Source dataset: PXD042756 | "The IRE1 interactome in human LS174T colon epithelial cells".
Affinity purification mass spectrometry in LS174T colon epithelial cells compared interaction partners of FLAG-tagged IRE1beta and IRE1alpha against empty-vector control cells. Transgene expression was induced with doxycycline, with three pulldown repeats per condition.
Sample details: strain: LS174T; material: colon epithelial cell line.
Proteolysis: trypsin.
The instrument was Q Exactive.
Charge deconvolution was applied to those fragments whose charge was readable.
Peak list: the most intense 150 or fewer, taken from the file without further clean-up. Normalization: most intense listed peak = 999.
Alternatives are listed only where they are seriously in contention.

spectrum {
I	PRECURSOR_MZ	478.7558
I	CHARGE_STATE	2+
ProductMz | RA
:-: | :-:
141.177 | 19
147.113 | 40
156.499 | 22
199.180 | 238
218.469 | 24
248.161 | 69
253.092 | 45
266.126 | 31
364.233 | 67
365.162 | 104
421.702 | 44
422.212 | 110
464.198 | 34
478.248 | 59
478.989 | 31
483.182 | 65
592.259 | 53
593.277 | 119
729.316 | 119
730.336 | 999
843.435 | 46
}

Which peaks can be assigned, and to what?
{"147.113": "y1", "199.180": "a2", "248.161": "y2", "253.092": "int. HD", "364.233": "b3", "422.212": "y7²⁺", "483.182": "int. HDTE", "593.277": "y5", "730.336": "y6"}

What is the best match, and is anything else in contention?
IIHDTETK - confident, 99%

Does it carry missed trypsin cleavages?
The peptide contains none.

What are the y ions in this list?
y1, y2, y5, y6 and y7.

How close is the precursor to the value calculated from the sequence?
The calculated m/z equals 478.7560; accordingly, the error equals -0.4 ppm.